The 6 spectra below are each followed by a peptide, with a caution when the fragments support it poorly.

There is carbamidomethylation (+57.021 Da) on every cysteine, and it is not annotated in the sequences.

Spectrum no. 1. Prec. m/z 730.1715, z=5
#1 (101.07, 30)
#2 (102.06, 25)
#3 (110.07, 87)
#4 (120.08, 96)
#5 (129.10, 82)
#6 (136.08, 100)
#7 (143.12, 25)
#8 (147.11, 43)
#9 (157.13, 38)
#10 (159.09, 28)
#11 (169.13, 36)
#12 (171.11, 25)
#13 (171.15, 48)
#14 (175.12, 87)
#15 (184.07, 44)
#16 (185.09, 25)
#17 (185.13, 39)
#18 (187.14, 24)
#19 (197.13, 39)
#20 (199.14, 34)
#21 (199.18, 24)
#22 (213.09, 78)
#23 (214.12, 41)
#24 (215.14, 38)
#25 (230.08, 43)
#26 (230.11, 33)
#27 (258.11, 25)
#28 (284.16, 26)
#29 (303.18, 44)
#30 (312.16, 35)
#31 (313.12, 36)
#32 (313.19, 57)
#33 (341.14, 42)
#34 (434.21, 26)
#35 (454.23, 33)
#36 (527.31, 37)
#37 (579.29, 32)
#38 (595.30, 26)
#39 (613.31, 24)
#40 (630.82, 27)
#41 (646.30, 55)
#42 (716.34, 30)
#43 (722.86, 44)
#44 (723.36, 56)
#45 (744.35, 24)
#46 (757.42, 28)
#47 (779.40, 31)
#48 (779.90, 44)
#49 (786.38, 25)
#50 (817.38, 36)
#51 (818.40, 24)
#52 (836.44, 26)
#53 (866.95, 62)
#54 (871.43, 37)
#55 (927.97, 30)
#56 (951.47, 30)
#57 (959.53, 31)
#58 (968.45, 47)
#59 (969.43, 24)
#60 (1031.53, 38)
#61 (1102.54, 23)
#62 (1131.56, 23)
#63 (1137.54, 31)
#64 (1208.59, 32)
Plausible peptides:
1. IAEIAHQWNEEKPVSGTIAPDVASATLTHFEQR picked at isotope +1	75%
2. IAEIAHQWN[+0.9840]EEKPVSGTIAPDVASATLTHFEQR	10%
From protein: Dynein heavy chain, cytoplasmic (ro-1, P45443); Taxon: Neurospora crassa; Measured neutral mass: 3645.821 Da (M+1 peak)
Ions assigned, assuming the first: immonium Q 101.07; immonium E 102.06; immonium H 110.07; immonium F 120.08; a2 157.13; immonium W 159.09; y1 175.12; b2 185.13; internal ASA 230.11; internal PVS 284.16; y2 303.18; internal PDV 312.16; y4 579.29; y10++ 595.30; y11++ 630.82; y5 716.34; y14++ 786.38; y6 817.38; b15++ 866.95; y8 1031.53

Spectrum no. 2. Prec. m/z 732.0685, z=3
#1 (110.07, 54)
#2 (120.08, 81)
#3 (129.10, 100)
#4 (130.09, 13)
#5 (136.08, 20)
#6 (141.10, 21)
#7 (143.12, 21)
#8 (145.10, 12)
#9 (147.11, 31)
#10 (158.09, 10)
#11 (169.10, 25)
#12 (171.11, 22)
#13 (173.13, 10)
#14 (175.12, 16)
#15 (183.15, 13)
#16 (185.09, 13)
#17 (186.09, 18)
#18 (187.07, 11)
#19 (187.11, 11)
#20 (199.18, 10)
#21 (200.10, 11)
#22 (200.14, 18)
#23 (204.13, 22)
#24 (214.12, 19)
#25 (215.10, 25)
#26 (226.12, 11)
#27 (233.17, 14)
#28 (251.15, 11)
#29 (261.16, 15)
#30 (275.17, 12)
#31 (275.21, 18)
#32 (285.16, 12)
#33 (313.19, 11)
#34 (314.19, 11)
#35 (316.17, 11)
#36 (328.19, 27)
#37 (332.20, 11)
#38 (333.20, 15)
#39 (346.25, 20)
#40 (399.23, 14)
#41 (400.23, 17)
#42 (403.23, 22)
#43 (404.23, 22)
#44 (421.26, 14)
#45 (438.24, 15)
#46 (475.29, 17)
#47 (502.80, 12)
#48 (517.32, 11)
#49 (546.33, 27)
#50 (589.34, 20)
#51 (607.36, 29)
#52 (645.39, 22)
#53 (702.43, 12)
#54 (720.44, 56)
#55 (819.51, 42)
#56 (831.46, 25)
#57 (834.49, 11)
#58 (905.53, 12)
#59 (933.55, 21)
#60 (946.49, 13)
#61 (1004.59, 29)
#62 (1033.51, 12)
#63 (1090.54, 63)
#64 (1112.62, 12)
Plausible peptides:
1. GILHSVLVNAVGSDGEVAEAKK picked at isotope +1	99%
Bonds covered: 17 of 21; From protein: Coatomer subunit alpha (NCU10066, Q7S028); Taxon: Neurospora crassa; Measured neutral mass: 2193.184 Da (M+1 peak); Residues whose order the peaks leave open: G1-I2, L3-H4, S5-V6, G15-E16
Ions assigned: immonium H 110.07; y1-H2O 129.10; y1-NH3 130.09; a2 143.12; y1 147.11; internal NA-CO 158.09; internal SV-H2O 169.10; b2 171.11; internal NA 186.09; internal GE 187.07; internal SV 187.11; internal AK 200.14; internal VN 214.12; internal LH 251.15; y2 275.21; internal VNA 285.16; y3 346.25; b4 421.26; y4 475.29; b10++ 502.80; y5 546.33; b6-H2O 589.34; b6 607.36; y6 645.39; b7-H2O 702.43; b7 720.44; b8 819.51; y8 831.46; b9 933.55; y9 946.49; b10 1004.59; y10 1033.51; y11 1090.54

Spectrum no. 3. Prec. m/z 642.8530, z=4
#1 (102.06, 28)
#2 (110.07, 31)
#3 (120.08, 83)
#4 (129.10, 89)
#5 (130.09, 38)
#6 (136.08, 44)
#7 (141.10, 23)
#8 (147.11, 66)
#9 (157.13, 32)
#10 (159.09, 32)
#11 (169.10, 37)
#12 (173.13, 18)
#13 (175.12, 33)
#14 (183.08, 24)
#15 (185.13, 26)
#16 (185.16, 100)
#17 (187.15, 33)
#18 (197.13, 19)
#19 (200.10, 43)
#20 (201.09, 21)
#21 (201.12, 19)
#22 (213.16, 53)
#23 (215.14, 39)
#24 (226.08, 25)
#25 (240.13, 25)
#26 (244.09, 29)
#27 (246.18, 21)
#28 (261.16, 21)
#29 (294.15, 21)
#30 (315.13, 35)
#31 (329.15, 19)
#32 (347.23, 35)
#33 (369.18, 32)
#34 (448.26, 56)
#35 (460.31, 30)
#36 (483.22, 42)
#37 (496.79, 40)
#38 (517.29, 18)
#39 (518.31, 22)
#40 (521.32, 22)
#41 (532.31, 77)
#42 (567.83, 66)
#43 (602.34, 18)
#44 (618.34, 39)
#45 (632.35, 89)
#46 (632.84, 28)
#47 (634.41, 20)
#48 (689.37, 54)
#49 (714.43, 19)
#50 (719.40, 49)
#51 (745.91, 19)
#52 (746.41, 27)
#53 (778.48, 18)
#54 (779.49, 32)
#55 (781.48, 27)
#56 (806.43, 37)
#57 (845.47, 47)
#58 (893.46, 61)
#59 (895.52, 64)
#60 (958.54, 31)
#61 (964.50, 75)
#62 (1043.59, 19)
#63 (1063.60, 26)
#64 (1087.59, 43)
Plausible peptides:
1. KVGHVLFNPAAENILASSSGDLTVK picked at isotope +1	99%
Bonds covered: 17 of 24; From protein: Coronin (crn, Q7RXM4); Taxon: Neurospora crassa; Measured neutral mass: 2567.383 Da (M+1 peak); Residues whose order the peaks leave open: K1-V5, E12-N13, S19-D21
Ions assigned: immonium E 102.06; immonium H 110.07; immonium F 120.08; y1-H2O 129.10; y1-NH3 130.09; internal PA-CO 141.10; y1 147.11; internal LA-CO 157.13; internal PA 169.10; internal TV-CO 173.13; internal AE-H2O 183.08; internal LA 185.13; internal VL-CO 185.16; internal LT-CO 187.15; internal LT-H2O 197.13; internal AE 201.09; internal TV 201.12; internal VL 213.16; internal LT 215.14; internal EN-H2O 226.08; internal PAA 240.13; internal EN 244.09; y2 246.18; b5++ 261.16; internal AEN 315.13; y3 347.23; internal PAAE 369.18; b8++ 448.26; y4 460.31; internal PAAEN 483.22; b9++ 496.79; b5 521.32; b10++ 532.31; b11++ 567.83; b6 634.41; b13++ 689.37; y7 719.40; b14++ 745.91; b14++ M+1 746.41; b7 781.48; y8 806.43; y9 893.46; b8 895.52; y10 964.50; b10 1063.60

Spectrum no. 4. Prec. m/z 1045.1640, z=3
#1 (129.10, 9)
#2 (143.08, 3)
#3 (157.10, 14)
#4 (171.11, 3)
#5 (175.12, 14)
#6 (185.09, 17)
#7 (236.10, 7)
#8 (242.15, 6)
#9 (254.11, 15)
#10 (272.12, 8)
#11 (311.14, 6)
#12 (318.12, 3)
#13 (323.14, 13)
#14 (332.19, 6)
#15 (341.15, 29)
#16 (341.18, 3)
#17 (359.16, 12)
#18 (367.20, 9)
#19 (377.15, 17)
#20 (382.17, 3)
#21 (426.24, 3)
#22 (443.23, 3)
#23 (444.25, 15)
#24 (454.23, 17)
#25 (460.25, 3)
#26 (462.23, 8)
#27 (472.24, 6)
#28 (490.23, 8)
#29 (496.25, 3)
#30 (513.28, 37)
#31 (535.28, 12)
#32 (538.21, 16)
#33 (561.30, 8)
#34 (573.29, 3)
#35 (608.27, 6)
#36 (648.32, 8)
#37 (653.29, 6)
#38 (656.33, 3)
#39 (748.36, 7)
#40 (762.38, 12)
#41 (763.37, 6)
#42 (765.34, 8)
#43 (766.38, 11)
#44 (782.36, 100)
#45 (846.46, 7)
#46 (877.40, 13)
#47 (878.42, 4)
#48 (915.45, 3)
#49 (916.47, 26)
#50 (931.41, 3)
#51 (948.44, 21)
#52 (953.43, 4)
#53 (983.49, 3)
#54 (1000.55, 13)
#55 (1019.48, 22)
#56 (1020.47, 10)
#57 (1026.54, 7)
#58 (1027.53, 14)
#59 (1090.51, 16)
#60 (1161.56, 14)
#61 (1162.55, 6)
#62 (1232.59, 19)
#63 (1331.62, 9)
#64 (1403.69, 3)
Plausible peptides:
1. SPSSITTNDQDQKEQAAVAAAAADNSTQNAK picked at isotope +1	65%
2. SPSSITTN[+0.9840]DQDQKEQAAVAAAAADNSTQNAK	15%
3. SPSSITTNDQDQKEQ[+0.9840]AAVAAAAADNSTQNAK	5%
4. SPSSITTNDQDQ[+0.9840]KEQAAVAAAAADNSTQNAK	5%
From protein: Protein phosphatase 2C homolog 2 (NCU04600, V5INS2); Taxon: Neurospora crassa; Measured neutral mass: 3132.470 Da (M+1 peak)
Ions assigned, assuming the first: y1-H2O 129.10; a2 157.10; b2 185.09; internal AAV 242.15; b3-H2O 254.11; b3 272.12; y3 332.19; b4-H2O 341.15; b4 359.16; y4-NH3 443.23; a5 444.25; b5-H2O 454.23; y4 460.25; b5 472.24; y5 561.30; b6 573.29; y6 648.32; b7-H2O 656.33; y7 762.38; y8 877.40; y9-NH3 931.41; y9 948.44; y10 1019.48; y11 1090.51; y12 1161.56; y13 1232.59

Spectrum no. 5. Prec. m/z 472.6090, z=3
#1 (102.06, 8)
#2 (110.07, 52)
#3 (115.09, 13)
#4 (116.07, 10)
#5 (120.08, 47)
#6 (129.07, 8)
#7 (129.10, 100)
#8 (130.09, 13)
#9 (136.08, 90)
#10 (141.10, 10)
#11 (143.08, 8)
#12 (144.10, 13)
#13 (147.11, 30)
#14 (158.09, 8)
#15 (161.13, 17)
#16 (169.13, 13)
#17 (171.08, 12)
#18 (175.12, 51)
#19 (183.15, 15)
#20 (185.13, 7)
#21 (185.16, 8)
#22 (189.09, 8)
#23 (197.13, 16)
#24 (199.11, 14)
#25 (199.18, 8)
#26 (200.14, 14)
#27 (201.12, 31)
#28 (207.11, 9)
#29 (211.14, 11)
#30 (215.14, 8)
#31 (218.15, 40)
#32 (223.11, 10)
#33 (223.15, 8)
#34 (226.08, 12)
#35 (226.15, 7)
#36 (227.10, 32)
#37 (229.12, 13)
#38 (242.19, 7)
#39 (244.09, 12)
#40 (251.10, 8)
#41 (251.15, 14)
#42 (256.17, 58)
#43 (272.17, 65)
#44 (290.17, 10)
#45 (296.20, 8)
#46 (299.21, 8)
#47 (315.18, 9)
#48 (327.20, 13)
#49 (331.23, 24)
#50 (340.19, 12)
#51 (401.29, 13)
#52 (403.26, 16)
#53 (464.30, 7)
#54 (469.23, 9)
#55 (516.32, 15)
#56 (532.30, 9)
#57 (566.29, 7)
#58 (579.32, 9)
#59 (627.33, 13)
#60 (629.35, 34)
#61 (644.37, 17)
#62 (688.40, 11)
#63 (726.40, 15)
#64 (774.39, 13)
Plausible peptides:
1. YSLKPVVPELE[+14.0157]K	75%
Measured neutral mass: 1414.805 Da
Ions assigned: immonium E 102.06; y1-H2O 129.10; y1-NH3 130.09; immonium Y 136.08; y1 147.11; a2 223.11; b2 251.10; y2 290.17; y5++ 315.18; y3 403.26; y4 532.30; y5 629.35; b6 688.40

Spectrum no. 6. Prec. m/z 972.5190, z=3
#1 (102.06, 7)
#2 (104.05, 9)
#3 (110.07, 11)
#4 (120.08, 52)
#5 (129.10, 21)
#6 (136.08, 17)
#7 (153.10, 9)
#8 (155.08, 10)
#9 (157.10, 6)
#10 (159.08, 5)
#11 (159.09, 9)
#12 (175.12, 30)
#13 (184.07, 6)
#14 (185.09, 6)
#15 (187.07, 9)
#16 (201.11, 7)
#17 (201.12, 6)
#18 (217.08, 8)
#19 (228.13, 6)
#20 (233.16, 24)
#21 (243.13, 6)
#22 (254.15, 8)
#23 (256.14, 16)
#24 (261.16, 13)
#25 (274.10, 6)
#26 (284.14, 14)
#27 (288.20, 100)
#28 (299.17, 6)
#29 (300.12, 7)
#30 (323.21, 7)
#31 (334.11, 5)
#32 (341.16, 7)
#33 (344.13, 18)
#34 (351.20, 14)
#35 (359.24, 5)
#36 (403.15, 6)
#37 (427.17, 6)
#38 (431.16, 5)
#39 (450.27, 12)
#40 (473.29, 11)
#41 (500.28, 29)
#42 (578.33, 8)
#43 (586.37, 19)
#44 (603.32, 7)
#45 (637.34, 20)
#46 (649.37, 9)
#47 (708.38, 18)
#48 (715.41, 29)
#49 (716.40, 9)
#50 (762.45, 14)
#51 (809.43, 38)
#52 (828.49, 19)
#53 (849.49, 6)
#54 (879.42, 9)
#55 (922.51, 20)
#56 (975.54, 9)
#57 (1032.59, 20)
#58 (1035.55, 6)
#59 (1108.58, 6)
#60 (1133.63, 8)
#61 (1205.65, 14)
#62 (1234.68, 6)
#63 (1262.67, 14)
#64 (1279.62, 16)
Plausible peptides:
1. IFPPGVVQALSGEEDLGPWLTAHPDIR picked at isotope +1	85%
Bonds covered: 11 of 26; From protein: aldehyde dehydrogenase (NAD(+)) (NCU09648, Q7S275); Taxon: Neurospora crassa; Measured neutral mass: 2914.535 Da (M+1 peak); Residues whose order the peaks leave open: I1-F2, P3-L16, P24-D25
Ions assigned: immonium E 102.06; immonium H 110.07; immonium F 120.08; internal GV-CO 129.10; internal PG 155.08; internal GV 157.10; internal GE-CO 159.08; immonium W 159.09; y1 175.12; internal GE 187.07; internal LS 201.12; internal VQ 228.13; a2 233.16; internal PGV 254.15; internal PW-CO 256.14; b2 261.16; internal SGE 274.10; internal PW 284.14; y2 288.20; internal VQA 299.17; internal GPW 341.16; internal PPGV 351.20; internal SGEE 403.15; internal PPGVV 450.27; y4 500.28; internal PPGVVQ 578.33; y10++ 603.32; y5 637.34; y6 708.38; y7 809.43; y8 922.51; y9 1108.58; y10 1205.65; y11 1262.67

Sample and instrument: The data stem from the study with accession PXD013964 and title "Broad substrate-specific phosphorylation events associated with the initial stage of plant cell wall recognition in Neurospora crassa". The biological material was derived from Neurospora crassa. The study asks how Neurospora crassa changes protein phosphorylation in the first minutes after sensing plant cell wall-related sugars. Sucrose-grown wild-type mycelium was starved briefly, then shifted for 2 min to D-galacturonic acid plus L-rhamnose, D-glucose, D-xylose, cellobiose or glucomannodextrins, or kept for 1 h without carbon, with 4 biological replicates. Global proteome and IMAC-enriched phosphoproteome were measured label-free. The sample: strain: FGSC 2489; genotype: wild type; medium: Vogel's salts, pre-grown on 2% sucrose; treatment: D-galacturonic acid + L-rhamnose; dose: 1 mM each; time: 2 minute. Protease used: trypsin. Acquisition was done on Q Exactive.